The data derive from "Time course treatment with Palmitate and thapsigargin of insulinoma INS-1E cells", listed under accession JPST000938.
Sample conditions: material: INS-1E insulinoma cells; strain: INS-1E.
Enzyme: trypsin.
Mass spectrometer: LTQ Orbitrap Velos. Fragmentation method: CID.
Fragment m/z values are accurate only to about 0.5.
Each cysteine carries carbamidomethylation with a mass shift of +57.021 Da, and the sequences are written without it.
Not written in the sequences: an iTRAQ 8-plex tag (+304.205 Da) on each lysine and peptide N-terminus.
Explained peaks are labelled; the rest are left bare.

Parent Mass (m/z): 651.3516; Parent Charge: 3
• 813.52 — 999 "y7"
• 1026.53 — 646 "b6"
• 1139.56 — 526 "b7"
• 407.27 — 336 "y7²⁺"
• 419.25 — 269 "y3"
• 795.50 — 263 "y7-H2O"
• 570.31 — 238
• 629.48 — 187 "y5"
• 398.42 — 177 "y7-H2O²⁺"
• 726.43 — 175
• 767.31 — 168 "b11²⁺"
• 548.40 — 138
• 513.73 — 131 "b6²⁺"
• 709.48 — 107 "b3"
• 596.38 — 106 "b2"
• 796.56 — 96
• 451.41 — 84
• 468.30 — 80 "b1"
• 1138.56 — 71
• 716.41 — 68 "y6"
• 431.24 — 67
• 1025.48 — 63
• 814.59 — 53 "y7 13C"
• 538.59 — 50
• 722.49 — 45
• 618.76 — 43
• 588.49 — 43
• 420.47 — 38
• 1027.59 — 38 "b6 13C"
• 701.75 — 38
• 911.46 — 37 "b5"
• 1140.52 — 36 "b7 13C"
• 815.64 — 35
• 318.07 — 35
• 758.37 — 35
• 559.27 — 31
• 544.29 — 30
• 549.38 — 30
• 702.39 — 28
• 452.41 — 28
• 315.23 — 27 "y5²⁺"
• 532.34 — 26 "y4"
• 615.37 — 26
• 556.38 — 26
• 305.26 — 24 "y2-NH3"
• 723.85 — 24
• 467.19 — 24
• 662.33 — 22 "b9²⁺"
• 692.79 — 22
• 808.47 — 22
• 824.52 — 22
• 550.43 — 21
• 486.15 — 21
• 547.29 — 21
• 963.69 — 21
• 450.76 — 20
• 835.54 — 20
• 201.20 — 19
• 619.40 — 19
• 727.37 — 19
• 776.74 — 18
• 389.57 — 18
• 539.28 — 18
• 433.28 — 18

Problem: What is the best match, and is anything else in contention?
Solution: YQLSDDLPSPLPFR
Confidence in the match: secure, 99%
Runners-up: none in contention

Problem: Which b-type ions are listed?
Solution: b1, b2, b3, b5, b6, b7, b9 and b11.

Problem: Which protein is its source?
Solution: AP-4 complex subunit mu-1 (Ap4m1, Q2PWT8, Rattus norvegicus), residues 284 to 297.

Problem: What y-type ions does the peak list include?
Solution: y3, y4, y5, y6 and y7.